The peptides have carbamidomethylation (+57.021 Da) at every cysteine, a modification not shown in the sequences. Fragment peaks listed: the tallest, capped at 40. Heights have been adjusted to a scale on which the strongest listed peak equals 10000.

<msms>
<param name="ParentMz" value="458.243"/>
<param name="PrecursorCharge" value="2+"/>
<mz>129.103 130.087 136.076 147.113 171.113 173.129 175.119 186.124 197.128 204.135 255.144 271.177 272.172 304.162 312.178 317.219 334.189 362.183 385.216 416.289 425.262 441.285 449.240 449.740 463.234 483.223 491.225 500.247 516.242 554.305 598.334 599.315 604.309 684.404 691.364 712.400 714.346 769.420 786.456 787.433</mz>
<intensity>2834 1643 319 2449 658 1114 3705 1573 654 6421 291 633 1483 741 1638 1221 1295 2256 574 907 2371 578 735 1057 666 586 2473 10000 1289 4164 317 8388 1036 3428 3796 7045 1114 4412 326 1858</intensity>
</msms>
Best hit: [Gln->pyro-Glu]-QLHELHR (98%)
Backbone bonds with an ion: 5 of 6 | Measured neutral mass: 914.471 Da
Annotation: 175.119 is y1 | 197.128 is a2 | 312.178 is y2 | 334.189 is a3 | 362.183 is b3 | 425.262 is y3 | 449.240 is precursor-H2O²⁺ | 463.234 is a4 | 491.225 is b4 | 554.305 is y4 | 604.309 is b5 | 691.364 is y5

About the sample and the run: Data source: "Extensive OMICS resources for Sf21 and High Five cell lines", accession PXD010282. Species listed for the study: Spodoptera frugiperda and Trichoplusia ni. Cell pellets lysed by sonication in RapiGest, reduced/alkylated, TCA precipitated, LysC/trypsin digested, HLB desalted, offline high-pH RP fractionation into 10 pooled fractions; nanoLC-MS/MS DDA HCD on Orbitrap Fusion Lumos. The sample: strain: High Five; material: cells; extract: tryptic peptides, high pH reversed-phase prefractionated; method: MaxQuant Andromeda peak list, HCD FTMS. Digestion enzyme: trypsin. Fragment peaks have been charge-reduced to 1+ wherever their charge could be determined.